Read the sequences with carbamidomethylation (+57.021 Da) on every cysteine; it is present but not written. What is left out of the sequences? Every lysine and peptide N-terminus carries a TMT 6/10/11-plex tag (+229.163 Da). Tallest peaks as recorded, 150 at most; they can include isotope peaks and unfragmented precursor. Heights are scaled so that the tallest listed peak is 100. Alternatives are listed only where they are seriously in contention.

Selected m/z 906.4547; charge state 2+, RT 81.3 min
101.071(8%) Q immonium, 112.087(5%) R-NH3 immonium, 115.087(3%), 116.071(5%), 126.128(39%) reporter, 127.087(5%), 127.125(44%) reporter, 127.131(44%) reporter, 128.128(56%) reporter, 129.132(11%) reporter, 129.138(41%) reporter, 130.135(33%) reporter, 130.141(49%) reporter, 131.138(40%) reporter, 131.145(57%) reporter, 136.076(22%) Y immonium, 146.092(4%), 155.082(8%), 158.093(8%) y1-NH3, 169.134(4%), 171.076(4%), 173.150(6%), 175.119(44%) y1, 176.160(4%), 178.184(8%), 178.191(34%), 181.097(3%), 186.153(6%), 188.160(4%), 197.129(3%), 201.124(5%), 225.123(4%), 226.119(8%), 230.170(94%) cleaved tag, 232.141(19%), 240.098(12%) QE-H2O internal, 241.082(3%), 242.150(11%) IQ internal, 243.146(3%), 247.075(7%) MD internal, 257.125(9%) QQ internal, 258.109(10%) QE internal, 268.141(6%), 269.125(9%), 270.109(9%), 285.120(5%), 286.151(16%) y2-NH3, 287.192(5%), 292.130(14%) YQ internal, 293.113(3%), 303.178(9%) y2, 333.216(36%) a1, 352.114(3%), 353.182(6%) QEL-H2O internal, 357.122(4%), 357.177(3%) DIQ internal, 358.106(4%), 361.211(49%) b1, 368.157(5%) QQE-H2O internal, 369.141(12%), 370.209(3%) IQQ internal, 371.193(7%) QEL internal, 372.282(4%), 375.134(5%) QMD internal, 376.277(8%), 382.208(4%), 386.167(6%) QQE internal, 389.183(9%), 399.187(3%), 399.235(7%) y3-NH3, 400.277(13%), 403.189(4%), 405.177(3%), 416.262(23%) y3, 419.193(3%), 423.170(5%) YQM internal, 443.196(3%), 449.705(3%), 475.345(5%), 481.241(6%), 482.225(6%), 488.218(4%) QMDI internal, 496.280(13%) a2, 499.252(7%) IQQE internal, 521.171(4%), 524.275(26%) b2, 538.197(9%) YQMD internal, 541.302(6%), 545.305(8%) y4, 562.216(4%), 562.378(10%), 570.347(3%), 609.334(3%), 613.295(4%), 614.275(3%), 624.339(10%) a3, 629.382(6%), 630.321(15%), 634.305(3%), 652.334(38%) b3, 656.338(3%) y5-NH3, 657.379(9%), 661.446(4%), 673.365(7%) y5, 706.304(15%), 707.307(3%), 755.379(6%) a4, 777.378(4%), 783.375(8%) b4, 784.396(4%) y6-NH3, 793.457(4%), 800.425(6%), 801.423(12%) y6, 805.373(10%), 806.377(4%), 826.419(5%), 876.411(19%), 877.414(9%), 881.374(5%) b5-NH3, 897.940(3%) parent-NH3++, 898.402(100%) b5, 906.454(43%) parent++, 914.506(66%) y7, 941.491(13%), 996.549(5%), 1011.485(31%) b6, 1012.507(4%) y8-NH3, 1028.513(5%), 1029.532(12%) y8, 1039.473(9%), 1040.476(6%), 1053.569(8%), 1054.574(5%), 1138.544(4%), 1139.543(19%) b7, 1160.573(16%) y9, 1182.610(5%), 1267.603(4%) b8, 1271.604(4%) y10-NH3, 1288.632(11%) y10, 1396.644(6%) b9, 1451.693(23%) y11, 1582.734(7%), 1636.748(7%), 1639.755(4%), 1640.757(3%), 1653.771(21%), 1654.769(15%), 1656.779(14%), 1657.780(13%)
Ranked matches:
- MYQMDIQQELQR: 0.99
Modified residues: only the fixed ones
Molecular formula: C74[13C]4H127N20[15N]O24S2
Calculated monoisotopic mass: 1810.8909 Da
Error: +2.2 ppm
Bond coverage: 11 of 11
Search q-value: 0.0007
Organism: Homo sapiens
Precursor neutral mass: 1810.895 Da
Looks chimeric with: DGSCGVAYVVQEPGDYEVSVK, 3+, precursor 906.12. Ions: 376.28 y1, 475.35 y2, 562.38 y3, 661.45 y4, 706.30 b5, 805.37 b6, 876.41 b7, 1039.47 b8, 1138.54 b9

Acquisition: Taxonomy: Homo sapiens. Proteins were proteolysed with trypsin. Measured on Q Exactive (HCD).